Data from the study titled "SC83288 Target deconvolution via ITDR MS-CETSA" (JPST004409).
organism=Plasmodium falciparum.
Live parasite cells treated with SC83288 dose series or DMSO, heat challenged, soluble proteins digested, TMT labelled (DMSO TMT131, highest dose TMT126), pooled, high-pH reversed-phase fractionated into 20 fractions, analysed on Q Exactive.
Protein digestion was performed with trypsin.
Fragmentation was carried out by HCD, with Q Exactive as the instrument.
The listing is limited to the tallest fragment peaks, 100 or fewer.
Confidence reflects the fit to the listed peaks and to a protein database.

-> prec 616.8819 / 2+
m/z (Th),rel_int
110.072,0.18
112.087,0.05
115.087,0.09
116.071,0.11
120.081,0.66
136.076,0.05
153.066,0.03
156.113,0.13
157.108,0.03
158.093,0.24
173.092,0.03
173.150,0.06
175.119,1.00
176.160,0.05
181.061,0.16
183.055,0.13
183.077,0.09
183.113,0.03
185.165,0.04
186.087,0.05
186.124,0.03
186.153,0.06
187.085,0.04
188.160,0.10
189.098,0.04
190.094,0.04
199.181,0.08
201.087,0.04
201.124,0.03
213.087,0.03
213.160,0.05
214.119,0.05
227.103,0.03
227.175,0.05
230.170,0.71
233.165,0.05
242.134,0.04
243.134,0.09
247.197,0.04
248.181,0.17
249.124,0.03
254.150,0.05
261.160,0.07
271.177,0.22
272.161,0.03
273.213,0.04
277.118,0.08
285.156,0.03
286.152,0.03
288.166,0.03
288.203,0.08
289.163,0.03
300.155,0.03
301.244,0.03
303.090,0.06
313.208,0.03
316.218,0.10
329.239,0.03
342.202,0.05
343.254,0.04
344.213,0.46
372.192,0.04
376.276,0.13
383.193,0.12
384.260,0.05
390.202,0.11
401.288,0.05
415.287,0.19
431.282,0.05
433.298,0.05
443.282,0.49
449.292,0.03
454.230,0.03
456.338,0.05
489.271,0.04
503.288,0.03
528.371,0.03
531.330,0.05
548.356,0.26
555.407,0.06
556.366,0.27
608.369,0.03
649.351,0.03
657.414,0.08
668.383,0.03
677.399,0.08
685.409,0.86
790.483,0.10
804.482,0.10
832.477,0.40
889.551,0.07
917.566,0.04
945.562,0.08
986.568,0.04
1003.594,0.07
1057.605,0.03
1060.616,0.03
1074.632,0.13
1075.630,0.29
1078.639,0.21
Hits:
1) [+229.1629]-NVIEFLLR - 99%
Modifications: a TMT 6/10/11-plex tag on the N-terminus; Monoisotopic mass: 1231.7491 Da; Matched intensity: 67%; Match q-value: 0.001; Precursor neutral mass: 1231.749 Da; Residues the ladder does not order: none
Ions assigned: imm. R-NH3 112.087, imm. F 120.081, y1-H2O 157.108, y1-NH3 158.093, y1 175.119, int VI-CO 185.165, int LL-CO 199.181, int VI 213.160, int LL 227.175, intact tag 230.170, int FL-CO 233.165, int IE 243.134, int EF-CO 249.124, int FL 261.160, y2-NH3 271.177, int EF 277.118, y2 288.203, a1 316.218, int VIE 342.202, b1 344.213, int IEF-H2O 372.192, y3-NH3 384.260, int IEF 390.202, y3 401.288, a2 415.287, b2 443.282, int VIEF 489.271, int IEFL 503.288, a3 528.371, y4-NH3 531.330, y4 548.356, b3 556.366, prec-NH3(2+) 608.369, a4 657.414, b4-NH3 668.383, y5 677.399, b4 685.409, y6 790.483, a5 804.482, b5 832.477, y7 889.551, a6 917.566, b6 945.562